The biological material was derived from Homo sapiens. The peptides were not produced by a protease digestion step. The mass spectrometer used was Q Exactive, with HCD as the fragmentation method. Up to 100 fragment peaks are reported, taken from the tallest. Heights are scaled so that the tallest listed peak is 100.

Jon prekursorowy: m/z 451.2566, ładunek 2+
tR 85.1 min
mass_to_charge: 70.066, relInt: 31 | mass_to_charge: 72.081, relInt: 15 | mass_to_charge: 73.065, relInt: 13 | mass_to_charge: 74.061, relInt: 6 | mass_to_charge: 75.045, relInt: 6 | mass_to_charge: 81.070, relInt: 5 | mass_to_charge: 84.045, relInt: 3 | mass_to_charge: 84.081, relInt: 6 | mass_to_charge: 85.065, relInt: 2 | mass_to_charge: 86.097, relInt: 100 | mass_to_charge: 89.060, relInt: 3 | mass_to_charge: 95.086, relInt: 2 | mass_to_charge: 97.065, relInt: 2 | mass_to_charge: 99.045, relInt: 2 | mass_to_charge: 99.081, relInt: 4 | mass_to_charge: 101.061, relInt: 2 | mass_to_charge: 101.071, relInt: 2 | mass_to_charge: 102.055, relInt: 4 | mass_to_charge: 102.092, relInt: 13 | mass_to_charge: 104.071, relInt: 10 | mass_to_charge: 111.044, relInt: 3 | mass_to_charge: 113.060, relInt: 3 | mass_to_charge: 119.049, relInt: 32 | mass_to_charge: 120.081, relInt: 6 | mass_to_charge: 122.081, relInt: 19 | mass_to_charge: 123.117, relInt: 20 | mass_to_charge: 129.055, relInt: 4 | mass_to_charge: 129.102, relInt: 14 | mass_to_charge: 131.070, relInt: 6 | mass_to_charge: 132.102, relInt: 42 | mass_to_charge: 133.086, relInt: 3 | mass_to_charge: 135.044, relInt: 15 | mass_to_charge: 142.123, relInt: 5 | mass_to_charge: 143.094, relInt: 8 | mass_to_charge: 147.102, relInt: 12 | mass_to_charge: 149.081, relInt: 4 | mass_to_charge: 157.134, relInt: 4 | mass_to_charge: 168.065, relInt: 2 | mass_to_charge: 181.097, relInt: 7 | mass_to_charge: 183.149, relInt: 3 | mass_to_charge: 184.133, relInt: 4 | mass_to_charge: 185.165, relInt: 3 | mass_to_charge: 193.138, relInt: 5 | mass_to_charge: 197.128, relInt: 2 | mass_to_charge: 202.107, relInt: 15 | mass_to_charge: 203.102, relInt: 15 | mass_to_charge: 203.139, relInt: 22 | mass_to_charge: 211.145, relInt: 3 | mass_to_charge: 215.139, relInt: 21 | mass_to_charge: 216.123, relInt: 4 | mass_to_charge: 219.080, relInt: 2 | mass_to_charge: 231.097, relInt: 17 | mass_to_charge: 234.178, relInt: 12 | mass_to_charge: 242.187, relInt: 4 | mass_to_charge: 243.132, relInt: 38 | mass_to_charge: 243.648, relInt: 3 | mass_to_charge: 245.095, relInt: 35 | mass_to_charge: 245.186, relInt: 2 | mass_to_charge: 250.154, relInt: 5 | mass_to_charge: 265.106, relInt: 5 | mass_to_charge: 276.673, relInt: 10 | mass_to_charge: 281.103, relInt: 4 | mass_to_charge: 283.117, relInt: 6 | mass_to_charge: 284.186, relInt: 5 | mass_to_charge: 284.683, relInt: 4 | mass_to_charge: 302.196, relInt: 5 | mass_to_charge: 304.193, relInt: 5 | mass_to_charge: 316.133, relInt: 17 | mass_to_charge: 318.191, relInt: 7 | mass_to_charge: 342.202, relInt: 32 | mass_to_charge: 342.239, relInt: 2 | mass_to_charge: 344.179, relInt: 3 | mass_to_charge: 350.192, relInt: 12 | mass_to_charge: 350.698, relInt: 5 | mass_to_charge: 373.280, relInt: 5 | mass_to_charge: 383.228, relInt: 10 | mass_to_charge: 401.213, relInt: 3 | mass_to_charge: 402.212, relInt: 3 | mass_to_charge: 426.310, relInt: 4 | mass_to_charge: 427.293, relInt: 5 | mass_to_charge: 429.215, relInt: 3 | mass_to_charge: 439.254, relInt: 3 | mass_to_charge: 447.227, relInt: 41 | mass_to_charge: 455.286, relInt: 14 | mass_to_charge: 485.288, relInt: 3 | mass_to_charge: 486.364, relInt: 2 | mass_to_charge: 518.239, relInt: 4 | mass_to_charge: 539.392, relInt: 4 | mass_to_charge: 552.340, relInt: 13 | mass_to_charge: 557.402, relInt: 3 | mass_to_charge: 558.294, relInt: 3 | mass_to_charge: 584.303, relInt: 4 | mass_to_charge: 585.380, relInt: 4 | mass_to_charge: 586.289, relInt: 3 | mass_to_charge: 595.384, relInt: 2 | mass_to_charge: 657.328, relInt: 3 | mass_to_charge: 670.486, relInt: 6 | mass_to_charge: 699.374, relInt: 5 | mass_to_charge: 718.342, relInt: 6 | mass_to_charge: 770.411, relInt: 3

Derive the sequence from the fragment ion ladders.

For precursor m/z 451.2566 and charge 2+: neutral mass 900.499 Da.

y series, reading in from the C-terminus, initial value water plus a proton (19.018):
y1 132.102: +113.084 = L/I
y2 203.139: +71.037 = A
y4 447.227: +244.088 = a gap (could be D + E, or M(+15.99) + P, in either order)
From the final y ion to the whole peptide (MH+): 454.28 = a gap (residues unknown)

b series, reading in from the N-terminus, initial value a proton (1.007):
b2 243.132: +242.125 = a gap (could be E + L/I, or K + N, in either order)
b3 342.202: +99.070 = V
b4 455.286: +113.084 = L/I
b5 552.340: +97.054 = P
b6 699.374: +147.034 = M(+15.99)
b7 770.411: +71.037 = A
Gap between the last b ion and the whole peptide (MH+, less water): 113.08 = L/I

Sequence with mass gaps: <242.125>VLPM(ox)AL. Any L could be I.

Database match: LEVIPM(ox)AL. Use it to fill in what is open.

242.125 = LE (calculated 242.127)
Total: 900.499 Da calculated, 900.499 Da from the precursor.

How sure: confident
Ion assignments: 86.097 imm. L/I; 132.102 y_1; 447.227 y_4; 243.132 b_2; 245.095 internal-PM(ox); 342.202 b_3; 70.066 imm. P; 203.139 y_2; 215.139 a_2; 316.133 internal-PM(ox)A; 72.081 imm. V; 455.286 b_4; 552.340 b_5; 383.228 y_4-CH4SO; 699.374 b_6; 427.293 a_4; 102.055 imm. E; 84.045 imm. E-H2O; 439.254 internal-EVIP; 183.149 internal-IP-CO; 429.215 y_4-H2O; 211.145 internal-IP; 770.411 b_7; 595.384 y_6-CH4SO; 219.080 internal-M(ox)A